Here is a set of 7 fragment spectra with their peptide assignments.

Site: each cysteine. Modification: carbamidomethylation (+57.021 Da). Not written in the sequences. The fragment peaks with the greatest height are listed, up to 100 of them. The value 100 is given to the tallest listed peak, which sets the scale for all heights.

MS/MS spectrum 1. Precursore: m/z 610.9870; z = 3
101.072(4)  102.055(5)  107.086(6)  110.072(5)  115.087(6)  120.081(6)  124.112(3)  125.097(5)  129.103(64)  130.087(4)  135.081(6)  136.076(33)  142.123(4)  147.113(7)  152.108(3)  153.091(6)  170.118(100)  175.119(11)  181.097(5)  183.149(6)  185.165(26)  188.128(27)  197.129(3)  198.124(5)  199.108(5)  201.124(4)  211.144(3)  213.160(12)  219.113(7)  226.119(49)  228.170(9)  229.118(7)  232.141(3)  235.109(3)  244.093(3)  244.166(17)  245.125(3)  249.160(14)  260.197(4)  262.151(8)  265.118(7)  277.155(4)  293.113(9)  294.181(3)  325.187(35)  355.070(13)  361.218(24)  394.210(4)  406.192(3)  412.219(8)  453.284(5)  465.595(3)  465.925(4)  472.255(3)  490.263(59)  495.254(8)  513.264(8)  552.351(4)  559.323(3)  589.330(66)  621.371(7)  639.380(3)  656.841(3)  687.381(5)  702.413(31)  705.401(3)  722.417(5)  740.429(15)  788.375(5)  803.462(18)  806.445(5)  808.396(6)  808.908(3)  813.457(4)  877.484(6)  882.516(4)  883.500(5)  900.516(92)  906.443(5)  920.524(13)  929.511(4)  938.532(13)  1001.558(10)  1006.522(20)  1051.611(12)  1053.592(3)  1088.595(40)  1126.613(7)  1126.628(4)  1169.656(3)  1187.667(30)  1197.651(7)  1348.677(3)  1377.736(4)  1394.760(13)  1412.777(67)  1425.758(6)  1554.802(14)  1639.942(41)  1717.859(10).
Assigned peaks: y1+ = 147.113, y2+ = 244.166, y7+ = 788.375, y10+ = 1126.613, y11+ = 1197.651, y12++ = 656.841, y13+ = 1425.758, y14+ = 1554.802, y15+ = 1717.859, b2+ = 277.155, y1-H2O+ = 129.103, y1-NH3+ = 130.087, a2+ = 249.160, immonium Q = 101.072, immonium E = 102.055, immonium Y = 136.076
Leading candidate: IYELDAPLKGEETQPK
Probability correct: 90%
Other candidates: none

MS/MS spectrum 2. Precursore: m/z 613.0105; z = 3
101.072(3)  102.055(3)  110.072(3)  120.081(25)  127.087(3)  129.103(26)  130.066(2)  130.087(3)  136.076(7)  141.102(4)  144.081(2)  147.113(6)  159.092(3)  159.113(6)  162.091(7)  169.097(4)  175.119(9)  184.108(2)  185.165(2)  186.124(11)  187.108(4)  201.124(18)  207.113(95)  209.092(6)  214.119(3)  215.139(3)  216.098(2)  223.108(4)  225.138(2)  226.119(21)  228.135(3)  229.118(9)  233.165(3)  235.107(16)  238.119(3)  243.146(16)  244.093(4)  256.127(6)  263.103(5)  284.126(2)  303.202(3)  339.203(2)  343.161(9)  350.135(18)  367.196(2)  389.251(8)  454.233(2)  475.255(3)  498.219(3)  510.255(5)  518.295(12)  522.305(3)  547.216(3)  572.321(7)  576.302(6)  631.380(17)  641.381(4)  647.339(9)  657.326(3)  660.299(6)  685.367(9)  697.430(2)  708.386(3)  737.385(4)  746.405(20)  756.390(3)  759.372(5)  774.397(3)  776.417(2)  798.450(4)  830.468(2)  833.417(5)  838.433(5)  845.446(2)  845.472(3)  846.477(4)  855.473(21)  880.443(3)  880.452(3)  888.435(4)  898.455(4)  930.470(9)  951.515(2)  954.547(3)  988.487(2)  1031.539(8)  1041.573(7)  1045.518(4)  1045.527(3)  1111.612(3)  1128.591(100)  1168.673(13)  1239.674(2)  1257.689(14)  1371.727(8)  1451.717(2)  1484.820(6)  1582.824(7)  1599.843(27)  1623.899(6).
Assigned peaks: y1+ = 147.113, y7+ = 830.468, y11+ = 1168.673, y12++ = 641.381, y15+ = 1623.899, b2+ = 214.119, y1-H2O+ = 129.103, y1-NH3+ = 130.087, a2+ = 186.124, immonium E = 102.055
Leading candidate: NVNEVIGPALIGRDELK
Probability correct: 90%
Other candidates: none

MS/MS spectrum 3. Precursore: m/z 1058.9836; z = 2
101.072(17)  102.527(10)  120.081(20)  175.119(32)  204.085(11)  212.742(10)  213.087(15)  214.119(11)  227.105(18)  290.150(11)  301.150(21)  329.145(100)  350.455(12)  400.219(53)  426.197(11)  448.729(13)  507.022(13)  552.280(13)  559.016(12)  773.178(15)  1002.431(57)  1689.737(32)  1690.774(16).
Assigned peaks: y1+ = 175.119, y2+ = 290.150, y4+ = 552.280, y8+ = 1002.431, y14+ = 1689.737, b3+ = 214.119, b4+ = 329.145, a4+ = 301.150, internal-PD = 213.087, internal-PDVN = 426.197, immonium F = 120.081
Leading candidate: VGGDVPDVNYVFMGDYVDR
Probability correct: 90%
Other candidates: none

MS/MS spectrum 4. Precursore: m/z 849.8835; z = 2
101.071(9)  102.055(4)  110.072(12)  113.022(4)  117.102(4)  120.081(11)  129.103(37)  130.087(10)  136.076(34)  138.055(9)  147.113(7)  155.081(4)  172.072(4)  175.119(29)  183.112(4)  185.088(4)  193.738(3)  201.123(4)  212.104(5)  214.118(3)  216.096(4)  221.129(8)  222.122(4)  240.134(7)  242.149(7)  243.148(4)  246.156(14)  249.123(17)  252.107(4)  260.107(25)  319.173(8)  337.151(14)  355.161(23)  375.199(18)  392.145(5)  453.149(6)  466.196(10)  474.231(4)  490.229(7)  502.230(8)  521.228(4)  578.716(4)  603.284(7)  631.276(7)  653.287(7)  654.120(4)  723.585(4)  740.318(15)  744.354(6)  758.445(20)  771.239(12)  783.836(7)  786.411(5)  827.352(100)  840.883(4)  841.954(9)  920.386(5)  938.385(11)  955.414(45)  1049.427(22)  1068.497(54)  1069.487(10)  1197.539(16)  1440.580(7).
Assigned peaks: y1+ = 175.119, y2+ = 246.156, y3+ = 375.199, y4+ = 490.229, y5+ = 653.287, y6+ = 740.318, y7+ = 827.352, y8+ = 955.414, y9+ = 1068.497, y10+ = 1197.539, b2+ = 240.134, b3+ = 355.161, b4+ = 502.230, b5+ = 631.276, b6+ = 744.354, y8-NH3+ = 938.385, b2-H2O+ = 222.122, b3-H2O+ = 337.151, a4+ = 474.231, p-H2O++ = 840.883, internal-QS = 216.096, internal-LQ = 242.149, internal-DFE = 392.145, internal-QSSY = 466.196, immonium Q = 101.071, immonium E = 102.055, immonium F = 120.081, immonium Y = 136.076
Leading candidate: [-17.0265]-QKDFELQSSYDEAR
Probability correct: 99%
Other candidates: none

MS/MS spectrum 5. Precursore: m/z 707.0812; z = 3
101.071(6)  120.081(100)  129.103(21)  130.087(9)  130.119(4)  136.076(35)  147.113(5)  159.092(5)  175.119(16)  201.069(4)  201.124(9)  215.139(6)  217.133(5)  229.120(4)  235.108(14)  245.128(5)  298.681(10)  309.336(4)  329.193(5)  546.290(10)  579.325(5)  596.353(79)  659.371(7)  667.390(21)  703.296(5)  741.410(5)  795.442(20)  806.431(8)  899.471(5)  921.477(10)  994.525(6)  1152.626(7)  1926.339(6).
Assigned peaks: y1+ = 175.119, y3+ = 329.193, y6+ = 596.353, y6++ = 298.681, y7+ = 667.390, y8+ = 795.442, b2+ = 215.139, b8+ = 741.410, y6-NH3+ = 579.325, internal-VE-CO = 201.124, internal-PF-CO = 217.133, internal-VE = 229.120, internal-PF = 245.128, immonium Q = 101.071, immonium F = 120.081
Leading candidate: LTGAVVEAILPFLQAPVAPGR
Probability correct: 90%
Other candidates: none

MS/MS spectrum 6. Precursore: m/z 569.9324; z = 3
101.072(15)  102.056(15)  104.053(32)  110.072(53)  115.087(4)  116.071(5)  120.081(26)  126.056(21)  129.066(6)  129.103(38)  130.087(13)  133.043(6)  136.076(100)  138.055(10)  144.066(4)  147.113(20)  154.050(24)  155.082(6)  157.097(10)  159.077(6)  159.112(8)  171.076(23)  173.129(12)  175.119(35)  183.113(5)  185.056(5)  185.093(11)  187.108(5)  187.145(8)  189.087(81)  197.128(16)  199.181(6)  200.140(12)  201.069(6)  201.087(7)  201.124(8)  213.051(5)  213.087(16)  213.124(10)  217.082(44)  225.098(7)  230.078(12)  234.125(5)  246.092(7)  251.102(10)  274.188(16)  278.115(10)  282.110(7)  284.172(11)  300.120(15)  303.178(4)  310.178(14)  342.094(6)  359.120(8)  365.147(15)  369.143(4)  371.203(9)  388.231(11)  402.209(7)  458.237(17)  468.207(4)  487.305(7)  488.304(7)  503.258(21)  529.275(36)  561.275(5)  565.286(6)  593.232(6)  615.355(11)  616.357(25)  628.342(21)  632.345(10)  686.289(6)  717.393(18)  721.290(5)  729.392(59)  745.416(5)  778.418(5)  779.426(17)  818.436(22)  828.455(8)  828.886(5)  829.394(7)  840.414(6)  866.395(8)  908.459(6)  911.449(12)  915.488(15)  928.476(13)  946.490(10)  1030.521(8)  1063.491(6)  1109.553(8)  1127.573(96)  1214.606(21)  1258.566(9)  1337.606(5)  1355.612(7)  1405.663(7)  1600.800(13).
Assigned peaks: y1+ = 147.113, y2+ = 284.172, y3+ = 371.203, y4+ = 458.237, y5+ = 529.275, y6+ = 628.342, y7+ = 729.392, y8+ = 828.455, y9+ = 915.488, y10+ = 1030.521, y11+ = 1127.573, y12+ = 1214.606, b2+ = 217.082, y1-H2O+ = 129.103, y1-NH3+ = 130.087, y11-H2O+ = 1109.553, a2+ = 189.087, internal-SP-CO = 157.097, internal-AS = 159.077, internal-SV-CO = 159.112, internal-VT-CO = 173.129, internal-VT-H2O = 183.113, internal-SP = 185.093, internal-SV = 187.108, internal-VT = 201.124, internal-PD = 213.087, internal-SH = 225.098, internal-YS = 251.102, internal-GGY = 278.115, internal-SPD-H2O = 282.110, internal-SPD = 300.120, internal-GGYS = 365.147, immonium E = 102.056, immonium H = 110.072, immonium Y = 136.076
Leading candidate: SEGGYSPDSVTVASSHK
Probability correct: 99%
Other candidates: none

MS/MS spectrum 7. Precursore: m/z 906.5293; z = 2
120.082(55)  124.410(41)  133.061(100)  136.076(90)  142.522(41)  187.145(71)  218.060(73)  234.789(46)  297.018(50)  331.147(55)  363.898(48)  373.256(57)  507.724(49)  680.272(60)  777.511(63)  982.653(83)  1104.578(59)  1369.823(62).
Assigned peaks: y3+ = 373.256, y9+ = 982.653, b2+ = 218.060, b3+ = 331.147
Leading candidate: GCILASDIAVLNVIVVR
Probability correct: 90%
Other candidates: none

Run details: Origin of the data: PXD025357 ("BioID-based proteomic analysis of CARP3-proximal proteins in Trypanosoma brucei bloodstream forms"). Sample: Trypanosoma brucei. The enzyme used for digestion was trypsin. Instrument | Q Exactive. Fragment peaks have been charge-reduced to 1+ wherever their charge could be determined.